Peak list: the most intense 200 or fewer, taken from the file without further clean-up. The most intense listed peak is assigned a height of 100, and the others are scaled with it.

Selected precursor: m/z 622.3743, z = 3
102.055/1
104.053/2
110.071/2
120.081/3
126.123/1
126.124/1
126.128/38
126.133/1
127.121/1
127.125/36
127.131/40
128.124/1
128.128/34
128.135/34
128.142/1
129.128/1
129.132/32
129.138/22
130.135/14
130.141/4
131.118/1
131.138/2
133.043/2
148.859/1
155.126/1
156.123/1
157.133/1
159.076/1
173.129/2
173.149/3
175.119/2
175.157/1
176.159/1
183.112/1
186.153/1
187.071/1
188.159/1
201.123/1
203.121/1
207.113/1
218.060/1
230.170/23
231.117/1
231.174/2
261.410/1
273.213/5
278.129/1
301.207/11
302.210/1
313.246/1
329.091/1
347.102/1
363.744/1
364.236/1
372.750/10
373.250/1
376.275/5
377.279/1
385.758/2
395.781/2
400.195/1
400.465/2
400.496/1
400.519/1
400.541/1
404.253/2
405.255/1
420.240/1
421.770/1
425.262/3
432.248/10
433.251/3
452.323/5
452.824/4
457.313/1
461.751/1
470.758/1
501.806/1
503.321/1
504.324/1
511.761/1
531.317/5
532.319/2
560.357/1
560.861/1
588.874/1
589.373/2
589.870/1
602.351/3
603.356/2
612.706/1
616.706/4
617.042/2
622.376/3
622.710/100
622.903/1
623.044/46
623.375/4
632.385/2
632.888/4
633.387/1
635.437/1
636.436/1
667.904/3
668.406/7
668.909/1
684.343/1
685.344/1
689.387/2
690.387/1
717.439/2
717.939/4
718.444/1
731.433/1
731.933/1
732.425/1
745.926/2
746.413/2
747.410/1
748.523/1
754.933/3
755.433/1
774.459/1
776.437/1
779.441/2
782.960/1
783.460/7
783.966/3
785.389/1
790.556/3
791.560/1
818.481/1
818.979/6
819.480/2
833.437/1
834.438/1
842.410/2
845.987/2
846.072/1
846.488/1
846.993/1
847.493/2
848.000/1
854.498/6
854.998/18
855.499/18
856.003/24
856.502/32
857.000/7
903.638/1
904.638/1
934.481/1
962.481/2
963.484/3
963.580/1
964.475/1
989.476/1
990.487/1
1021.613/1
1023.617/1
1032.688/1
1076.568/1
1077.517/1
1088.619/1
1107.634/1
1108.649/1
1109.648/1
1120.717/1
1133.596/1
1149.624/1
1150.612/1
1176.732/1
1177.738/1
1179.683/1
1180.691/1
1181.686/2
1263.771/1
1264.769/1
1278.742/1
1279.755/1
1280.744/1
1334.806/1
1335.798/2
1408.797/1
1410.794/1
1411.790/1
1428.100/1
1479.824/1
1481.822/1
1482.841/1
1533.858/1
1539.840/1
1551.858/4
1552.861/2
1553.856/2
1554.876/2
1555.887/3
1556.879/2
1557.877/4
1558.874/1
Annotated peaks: 376.275 y1; 790.556 y3; 395.781 y3(2+); 903.638 y4; 452.323 y4(2+); 1032.688 y5; 560.357 y6(2+); 1176.732 y7; 588.874 y7(2+); 1263.771 y8; 632.385 y8(2+); 1334.806 y9; 667.904 y9(2+); 717.439 y10(2+); 782.960 y11(2+); 301.207 b1; 432.248 b2; 531.317 b3; 602.351 b4; 689.387 b5; 746.413 b6; 833.437 b7; 962.481 b8; 273.213 a1; 404.253 a2; 503.321 a3; 934.481 a8; 616.706 p-NH3(3+); 622.376 p(3+); 102.055 imm. E; 104.053 imm. M; 230.170 intact tag; 126.123 reporter ion; 126.124 reporter ion; 126.128 reporter ion; 126.133 reporter ion; 127.121 reporter ion; 127.125 reporter ion; 127.131 reporter ion; 128.124 reporter ion; 128.128 reporter ion; 128.135 reporter ion; 128.142 reporter ion; 129.128 reporter ion; 129.132 reporter ion; 129.138 reporter ion; 130.135 reporter ion; 130.141 reporter ion; 131.138 reporter ion; 231.174 intact tag+i; 302.210 b1+i; 377.279 y1+i; 405.255 a2+i; 433.251 b2+i; 452.824 y4(2+)+i; 504.324 a3+i; 532.319 b3+i; 560.861 y6(2+)+i; 603.356 b4+i; 617.042 p-NH3(3+)+i; 690.387 b5+i; 747.410 b6+i; 791.560 y3+i; 904.638 y4+i
Leading candidate: [TMT6plex]-AMVASGSELGK[TMT6plex]K[TMT6plex], probability 99%
PTMs: a TMT 6/10/11-plex tag on the N-terminus, a TMT 6/10/11-plex tag on K11 and a TMT 6/10/11-plex tag on K12 | Formula: C73[13C]12H148N17[15N]3O23S | Precursor error: -2.7 ppm | Intensity explained: 48% | Backbone bonds with an ion: 10 of 11 | Protein: Adenylate kinase 2, mitochondrial (Ak2, P29410) | Position in protein: 52-63 | Taxon: Rattus norvegicus | Neutral mass: 1864.101 Da

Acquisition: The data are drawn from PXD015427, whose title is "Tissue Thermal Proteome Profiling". In terms of species, the sample is from Rattus norvegicus. enzyme=trypsin. Instrument used: Q Exactive. Fragmentation used: HCD.